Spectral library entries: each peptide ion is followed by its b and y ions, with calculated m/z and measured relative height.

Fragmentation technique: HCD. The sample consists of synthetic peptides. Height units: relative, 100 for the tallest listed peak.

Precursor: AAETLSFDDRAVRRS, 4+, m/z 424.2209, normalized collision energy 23
106.050	2	y1
143.081	13	b2
248.824	1	y6^3
272.124	1	b3
287.167	3	y7^3
372.733	3	y6^2
373.172	1	b4
374.532	1	y9^3
403.543	8	y10^3
430.246	1	y7^2
441.237	8	y11^3
474.920	34	y12^3
517.934	100	y13^3
530.278	1	b14^3
541.613	41	y14^3
561.294	1	y9^2
604.810	3	y10^2
661.352	2	y11^2
711.876	1	y12^2

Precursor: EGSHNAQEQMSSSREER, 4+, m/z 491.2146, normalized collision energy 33
175.119	25	y1
284.139	5	y7^3
304.162	23	y2
382.188	11	y6^2
425.704	60	y7^2
491.225	100	y8^2
555.254	47	y9^2
596.242	8	b6
619.775	43	y10^2
724.301	7	b7

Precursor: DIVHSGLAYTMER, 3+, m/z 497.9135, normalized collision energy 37
175.119	49	y1
229.118	9	b2
304.162	23	y2
435.202	54	y3
465.246	18	b4
536.250	100	y4
552.278	11	b5
609.299	38	b6
699.313	39	y5
722.383	33	b7
770.350	14	y6
793.420	24	b8
940.456	4	y8
1027.488	9	y9

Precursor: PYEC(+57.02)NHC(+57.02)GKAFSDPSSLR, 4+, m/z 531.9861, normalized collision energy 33
175.119	16	y1
261.123	11	b2
280.164	36	y5^2
288.203	4	y2
375.235	13	y3
390.166	3	b3
401.153	4	b6^2
462.267	32	y4
522.875	11	b13^3
559.320	100	y5
573.726	4	b9^2
579.259	3	y15^3
582.804	2	y11^2
609.245	9	b10^2
622.274	5	y16^3
662.819	5	y12^2
674.347	10	y6
676.628	6	y17^3
682.779	3	b11^2
726.295	3	b12^2
761.379	12	y7
783.809	8	b13^2
868.386	3	y15^2
908.447	7	y8
979.484	4	y9

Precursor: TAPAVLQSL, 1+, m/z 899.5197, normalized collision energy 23
132.102	1	y1
270.145	1	b3
341.182	5	b4
347.193	6	y3
440.250	28	b5
460.277	12	y4
553.334	36	b6
559.345	8	y5
630.382	1	y6
681.393	38	b7
727.435	100	y7
768.425	22	b8
798.472	1	y8

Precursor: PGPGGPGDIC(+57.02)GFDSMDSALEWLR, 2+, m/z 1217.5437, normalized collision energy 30
155.081	18	b2
175.119	36	y1
288.203	7	y2
309.156	14	b4
366.177	40	b5
474.282	34	y3
520.251	4	b7
603.325	16	y4
635.278	66	b8
716.409	7	y5
748.362	8	b9
787.446	5	y6
874.478	65	y7
989.505	18	y8
1034.959	20	y18^2
1063.469	19	y19^2
1140.507	100	y21^2
1169.017	14	y22^2
1207.578	46	y10
1227.510	15	b13
1322.604	26	y11
1526.694	23	y13
1560.609	5	b16
1686.725	19	y14

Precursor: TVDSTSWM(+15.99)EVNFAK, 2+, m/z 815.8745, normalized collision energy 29
147.113	18	y1
201.123	100	b2
218.150	28	y2
316.150	56	b3
365.218	24	y3
403.182	14	b4
427.707	1	y7^2
479.261	66	y4
504.230	3	b5
520.747	9	y8^2
564.263	4	y9^2
578.330	27	y5
591.262	2	b6
614.787	4	y10^2
658.303	1	y11^2
707.372	34	y6
715.816	2	y12^2
777.341	2	b7
854.408	48	y7
924.377	2	b8
1040.487	47	y8
1053.419	2	b9
1127.519	65	y9
1152.488	1	b10
1228.567	23	y10
1266.531	2	b11
1315.599	24	y11
1413.599	7	b12
1430.626	65	y12

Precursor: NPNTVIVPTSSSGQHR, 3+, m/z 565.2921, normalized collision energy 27
175.119	3	y1
212.103	9	b2
249.133	1	y4^2
292.649	2	y5^2
312.178	2	y2
326.146	2	b3
336.165	5	y6^2
379.681	6	y7^2
427.194	4	b4
430.204	2	y8^2
440.236	1	y3
478.731	100	y9^2
497.258	9	y4
526.262	8	b5
528.265	22	y10^2
584.290	11	y5
584.807	17	y11^2
634.341	6	y12^2
639.346	17	b6
671.322	13	y6
684.865	5	y13^2
738.414	13	b7
741.887	3	y14^2
758.354	21	y7
790.413	1	y15^2
859.402	12	y8
956.454	36	y9
1055.523	3	y10
1168.607	2	y11

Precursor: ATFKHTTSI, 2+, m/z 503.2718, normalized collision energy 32
110.071	17	H immonium
132.102	65	y1
173.092	63	b2
219.134	100	y2
394.208	19	b7^2
417.229	34	y7^2
467.753	46	y8^2
558.288	30	y5
585.314	26	b5
686.362	56	b6
686.383	56	y6
787.410	23	b7
833.452	67	y7
874.442	16	b8
934.499	17	y8

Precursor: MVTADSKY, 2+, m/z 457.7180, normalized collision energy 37
182.081	18	y1
231.116	76	b2
292.140	1	y5^2
310.176	100	y2
332.164	14	b3
342.664	1	y6^2
397.208	83	y3
403.201	2	b4
512.235	37	y4
583.272	25	y5
684.320	48	y6
733.355	1	b7
783.388	9	y7

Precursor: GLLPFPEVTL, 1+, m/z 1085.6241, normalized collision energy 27
284.197	4	b3
332.218	3	y3
381.250	5	b4
528.318	8	b5
558.313	99	y5
625.371	2	b6
705.382	6	y6
754.413	7	b7
802.435	100	y7
853.482	23	b8
915.519	12	y8

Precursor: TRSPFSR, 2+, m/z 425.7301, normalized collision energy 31
175.119	65	y1
221.624	2	b4^2
253.640	9	y4^2
258.156	20	b2
262.151	7	y2
295.158	2	b5^2
297.156	6	y5^2
338.674	3	b6^2
345.188	14	b3
375.206	16	y6^2
409.219	10	y3
506.272	57	y4
589.309	34	b5
593.304	100	y5
676.341	29	b6